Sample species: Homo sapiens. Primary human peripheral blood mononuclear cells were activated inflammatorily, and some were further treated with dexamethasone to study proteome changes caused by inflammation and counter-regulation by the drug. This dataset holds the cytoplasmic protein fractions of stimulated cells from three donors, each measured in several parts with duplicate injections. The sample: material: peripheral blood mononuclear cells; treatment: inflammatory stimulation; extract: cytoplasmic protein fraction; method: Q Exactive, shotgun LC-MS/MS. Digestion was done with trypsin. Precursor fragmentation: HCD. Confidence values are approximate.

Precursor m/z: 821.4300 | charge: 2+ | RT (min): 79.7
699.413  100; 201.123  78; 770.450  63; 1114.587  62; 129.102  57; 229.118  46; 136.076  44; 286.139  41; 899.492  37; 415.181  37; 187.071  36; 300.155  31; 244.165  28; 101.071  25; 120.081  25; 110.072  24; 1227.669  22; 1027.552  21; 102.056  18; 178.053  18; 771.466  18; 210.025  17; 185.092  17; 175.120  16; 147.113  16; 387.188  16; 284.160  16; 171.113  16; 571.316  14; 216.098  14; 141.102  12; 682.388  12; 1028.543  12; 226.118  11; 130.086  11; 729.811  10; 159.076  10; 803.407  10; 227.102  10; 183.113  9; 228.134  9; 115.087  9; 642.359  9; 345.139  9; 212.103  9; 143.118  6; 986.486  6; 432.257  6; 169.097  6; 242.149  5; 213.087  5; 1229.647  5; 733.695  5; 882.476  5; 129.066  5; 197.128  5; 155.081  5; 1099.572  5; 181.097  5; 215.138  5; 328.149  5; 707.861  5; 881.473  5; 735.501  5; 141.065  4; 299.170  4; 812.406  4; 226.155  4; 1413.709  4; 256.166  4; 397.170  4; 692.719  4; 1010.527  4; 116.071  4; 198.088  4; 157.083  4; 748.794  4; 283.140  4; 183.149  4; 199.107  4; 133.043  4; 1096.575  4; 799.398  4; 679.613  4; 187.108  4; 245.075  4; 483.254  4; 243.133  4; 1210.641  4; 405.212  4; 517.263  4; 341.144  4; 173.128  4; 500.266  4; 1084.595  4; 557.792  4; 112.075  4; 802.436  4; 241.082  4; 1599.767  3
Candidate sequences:
* DLGELSQEAPGLREK (confidence 0.99)
Theoretical neutral mass: 1640.8370 Da
Error: +5.2 ppm
Bond coverage: 10 of 14
Measured neutral mass: 1640.845 Da
Order taken from the database: D1-L2, P10-L12, R13-E14
Matched peaks: 101.07 (imm. Q), 102.06 (imm. E), 129.10 (y1-H2O), 130.09 (y1-NH3), 141.10 (internal AP-CO), 143.12 (internal LG-CO), 147.11 (y1), 155.08 (internal PG), 159.08 (internal GE-CO), 169.10 (internal AP), 171.11 (internal LG), 187.07 (internal GE), 198.09 (internal SQ-H2O), 201.12 (a2), 215.14 (internal EL-CO), 216.10 (internal SQ), 226.12 (internal APG), 229.12 (b2), 243.13 (internal EL), 286.14 (b3), 300.16 (internal LGE), 345.14 (internal SQE), 387.19 (a4), 397.17 (b4-H2O), 415.18 (b4), 432.26 (y3), 557.79 (y10++), 682.39 (y6-NH3), 699.41 (y6), 770.45 (y7), 899.49 (y8), 1010.53 (y9-NH3), 1027.55 (y9), 1096.58 (y10-H2O), 1114.59 (y10), 1210.64 (y11-NH3), 1227.67 (y11)